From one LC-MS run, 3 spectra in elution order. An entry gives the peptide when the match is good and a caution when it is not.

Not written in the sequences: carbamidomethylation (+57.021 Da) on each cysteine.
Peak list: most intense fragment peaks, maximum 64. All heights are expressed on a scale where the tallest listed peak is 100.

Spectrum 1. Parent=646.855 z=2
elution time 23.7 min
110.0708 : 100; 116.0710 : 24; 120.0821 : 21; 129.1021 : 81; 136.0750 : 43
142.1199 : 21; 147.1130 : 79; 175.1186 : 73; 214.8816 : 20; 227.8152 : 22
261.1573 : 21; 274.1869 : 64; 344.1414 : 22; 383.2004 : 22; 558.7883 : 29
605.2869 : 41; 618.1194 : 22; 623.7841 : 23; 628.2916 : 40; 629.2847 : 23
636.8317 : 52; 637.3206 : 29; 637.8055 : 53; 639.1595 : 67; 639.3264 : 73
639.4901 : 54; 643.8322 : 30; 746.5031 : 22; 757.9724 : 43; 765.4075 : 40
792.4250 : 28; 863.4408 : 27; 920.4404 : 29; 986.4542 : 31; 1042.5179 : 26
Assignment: no confident match

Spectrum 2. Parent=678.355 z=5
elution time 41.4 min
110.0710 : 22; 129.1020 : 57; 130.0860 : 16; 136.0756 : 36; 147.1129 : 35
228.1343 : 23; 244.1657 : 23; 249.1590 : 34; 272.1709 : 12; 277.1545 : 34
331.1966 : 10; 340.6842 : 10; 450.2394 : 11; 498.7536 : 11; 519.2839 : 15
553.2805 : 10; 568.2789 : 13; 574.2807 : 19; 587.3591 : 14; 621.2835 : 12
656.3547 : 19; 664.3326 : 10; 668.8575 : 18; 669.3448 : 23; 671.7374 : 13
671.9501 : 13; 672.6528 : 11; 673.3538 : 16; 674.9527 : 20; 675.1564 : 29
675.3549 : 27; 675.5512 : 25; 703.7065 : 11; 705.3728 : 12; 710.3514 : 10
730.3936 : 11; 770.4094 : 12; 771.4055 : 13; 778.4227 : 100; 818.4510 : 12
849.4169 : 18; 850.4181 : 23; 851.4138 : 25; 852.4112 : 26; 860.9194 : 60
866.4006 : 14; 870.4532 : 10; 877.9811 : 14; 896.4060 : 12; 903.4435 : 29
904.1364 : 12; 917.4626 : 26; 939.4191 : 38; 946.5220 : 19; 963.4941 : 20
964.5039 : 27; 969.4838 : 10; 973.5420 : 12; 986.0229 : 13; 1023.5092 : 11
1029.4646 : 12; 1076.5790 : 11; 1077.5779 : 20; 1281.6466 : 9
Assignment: no peptide assigned

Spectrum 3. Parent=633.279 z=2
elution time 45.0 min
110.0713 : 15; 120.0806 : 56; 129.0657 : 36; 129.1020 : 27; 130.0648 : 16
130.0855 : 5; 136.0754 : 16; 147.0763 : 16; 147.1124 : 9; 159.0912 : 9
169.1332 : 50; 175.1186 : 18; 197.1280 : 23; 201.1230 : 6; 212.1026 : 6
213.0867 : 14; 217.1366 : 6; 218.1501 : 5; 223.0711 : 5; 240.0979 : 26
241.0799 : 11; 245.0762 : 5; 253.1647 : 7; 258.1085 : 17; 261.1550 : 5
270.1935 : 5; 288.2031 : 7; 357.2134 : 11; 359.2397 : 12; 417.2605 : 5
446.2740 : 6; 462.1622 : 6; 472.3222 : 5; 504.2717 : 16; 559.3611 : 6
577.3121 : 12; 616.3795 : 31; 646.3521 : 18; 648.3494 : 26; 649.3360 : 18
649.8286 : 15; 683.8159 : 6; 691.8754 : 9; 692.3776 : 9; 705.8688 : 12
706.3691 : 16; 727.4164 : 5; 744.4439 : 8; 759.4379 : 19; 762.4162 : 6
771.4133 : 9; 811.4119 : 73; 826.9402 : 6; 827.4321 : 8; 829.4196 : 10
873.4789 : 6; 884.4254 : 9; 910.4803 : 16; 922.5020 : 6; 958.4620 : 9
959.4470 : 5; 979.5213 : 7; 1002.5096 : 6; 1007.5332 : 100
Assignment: not identified

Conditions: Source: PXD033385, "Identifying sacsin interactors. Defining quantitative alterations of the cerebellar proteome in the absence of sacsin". Organisms in this study: Homo sapiens and Mus musculus. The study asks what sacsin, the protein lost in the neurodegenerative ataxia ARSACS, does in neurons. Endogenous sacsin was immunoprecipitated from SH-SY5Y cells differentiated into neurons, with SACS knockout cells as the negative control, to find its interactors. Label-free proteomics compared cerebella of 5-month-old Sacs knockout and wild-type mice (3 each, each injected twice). Conditions of this sample: strain: C57BL/6; material: cerebellum; genotype: Sacs knockout; extract: whole tissue lysate (8 M urea); method: Orbitrap Exploris 480. Proteins were cut into peptides with trypsin. Fragmentation mode: HCD.